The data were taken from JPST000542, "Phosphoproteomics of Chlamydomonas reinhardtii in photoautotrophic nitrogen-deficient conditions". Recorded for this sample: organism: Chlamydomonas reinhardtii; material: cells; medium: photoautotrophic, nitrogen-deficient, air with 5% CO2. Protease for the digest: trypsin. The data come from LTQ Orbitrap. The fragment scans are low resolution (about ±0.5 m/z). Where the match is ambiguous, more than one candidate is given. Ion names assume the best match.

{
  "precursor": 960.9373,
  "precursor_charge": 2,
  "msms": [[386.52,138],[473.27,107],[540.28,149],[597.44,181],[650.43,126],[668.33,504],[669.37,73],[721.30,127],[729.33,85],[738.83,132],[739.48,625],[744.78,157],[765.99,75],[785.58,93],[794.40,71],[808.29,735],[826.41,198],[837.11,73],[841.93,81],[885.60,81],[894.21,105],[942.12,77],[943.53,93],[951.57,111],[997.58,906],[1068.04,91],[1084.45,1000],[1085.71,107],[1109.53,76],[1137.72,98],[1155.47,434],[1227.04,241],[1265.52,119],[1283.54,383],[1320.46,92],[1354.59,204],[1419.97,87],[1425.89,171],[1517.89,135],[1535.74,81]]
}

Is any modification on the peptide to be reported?
Yes. Mods: phosphorylation on S1.

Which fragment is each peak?
386.52,y4+
473.27,y5+ +S
785.58,y8+ +ALQ
997.58,y10+ +PD
1084.45,y11+ +S
1155.47,y12+ +A
1283.54,y14+ +GA
1354.59,y15+ +A
1425.89,y16+ +A
841.93,y19++ +AAD
765.99,b9+
837.11,b10+ +A
1320.46,b15+
1535.74,b17+ +QS
1137.72,y12-H2O+
540.28,b7-H3PO4+
597.44,b8-H3PO4+
668.33,b9-H3PO4+
739.48,b10-H3PO4+
826.41,b11-H3PO4+
1109.53,b14-H3PO4+
669.37,b9-H3PO4+ 13C

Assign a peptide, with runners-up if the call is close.
S[Phospho]AAADAAGAASPDALQSPAAK
Confidence: high

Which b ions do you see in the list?
b9, b10, b15 and b17.

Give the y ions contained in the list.
y4, y5, y8, y10, y11, y12, y14, y15, y16 and y19.